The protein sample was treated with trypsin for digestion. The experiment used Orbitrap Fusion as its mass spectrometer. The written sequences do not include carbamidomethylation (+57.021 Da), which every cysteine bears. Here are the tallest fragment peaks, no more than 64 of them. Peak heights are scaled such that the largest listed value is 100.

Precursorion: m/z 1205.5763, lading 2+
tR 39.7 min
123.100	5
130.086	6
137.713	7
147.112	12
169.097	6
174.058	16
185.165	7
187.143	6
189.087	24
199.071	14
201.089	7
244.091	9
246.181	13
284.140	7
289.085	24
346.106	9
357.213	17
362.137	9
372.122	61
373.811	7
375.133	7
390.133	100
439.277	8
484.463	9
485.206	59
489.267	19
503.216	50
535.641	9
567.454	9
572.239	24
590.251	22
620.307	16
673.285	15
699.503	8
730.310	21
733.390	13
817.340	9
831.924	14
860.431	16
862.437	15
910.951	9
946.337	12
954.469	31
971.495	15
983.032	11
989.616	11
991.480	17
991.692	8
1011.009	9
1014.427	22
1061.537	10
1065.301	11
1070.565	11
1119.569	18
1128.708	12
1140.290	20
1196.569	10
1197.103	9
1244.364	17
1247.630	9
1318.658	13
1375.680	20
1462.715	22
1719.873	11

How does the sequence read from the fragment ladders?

In neutral form, the 2+ precursor at m/z 1205.5763 has a mass of 2409.138 Da.

y series, C-terminal end first, starting from the mass of water plus a proton (19.018):
y1 147.112: +128.094 = K
y2 246.181: +99.069 = V
y4 489.267: +243.086 = a gap, perhaps D + Q, or E + N, or G + W
y5 620.307: +131.040 = M
y6 733.390: +113.083 = L/I
y7 862.437: +129.047 = E
y8 991.480: +129.043 = E
y9 1119.569: +128.089 = K
y10 1247.630: +128.061 = Q
y11 1318.658: +71.028 = A
y12 1375.680: +57.022 = G
y13 1462.715: +87.035 = S
From: last y ion; to: whole peptide (MH+); difference: 947.43 = an unassigned stretch

b ions: N-terminus first, starting mass one proton (1.007):
b1 174.058: +173.051 = M with the terminal +42.01
b2 289.085: +115.027 = D
b3 390.133: +101.048 = T
b4 503.216: +113.083 = L/I
b5 590.251: +87.035 = S

Between the cleavages of b 590.251 and y 1462.715, by the precursor mass: 358.19 = an unassigned stretch

Together the steps give (ac)-MDTLS(358.19 Da)SGAQKEELM(243.086 Da)VK, with each open stretch written as its mass. L is written for L/I.

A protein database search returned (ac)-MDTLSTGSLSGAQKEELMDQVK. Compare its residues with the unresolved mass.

- TGSL: calculated 358.185, observed 358.19
- DQ: calculated 243.086, observed 243.086
Total: 2409.140 Da calculated, 2409.138 Da from the precursor.

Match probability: 99%
Matched peaks:
- y1-NH3, 130.086
- y1, 147.112
- b1, 174.058
- internal ST, 189.087
- internal DQ, 244.091
- y2, 246.181
- b2, 289.085
- y3-NH3, 357.213
- a3, 362.137
- b3-H2O, 372.122
- internal MDQ, 375.133
- b3, 390.133
- b4-H2O, 485.206
- y4, 489.267
- b4, 503.216
- b5-H2O, 572.239
- b5, 590.251
- y5, 620.307
- b6-H2O, 673.285
- b7-H2O, 730.310
- y6, 733.390
- b8-H2O, 817.340
- y15++, 831.924
- y16++, 860.431
- y7, 862.437
- y17++, 910.951
- y18++, 954.469
- y8, 991.480
- y19++, 1011.009
- y20++, 1061.537
- y9, 1119.569
- precursor-H2O++, 1196.569
- y10, 1247.630
- y11, 1318.658
- y12, 1375.680
- y13, 1462.715
- y16, 1719.873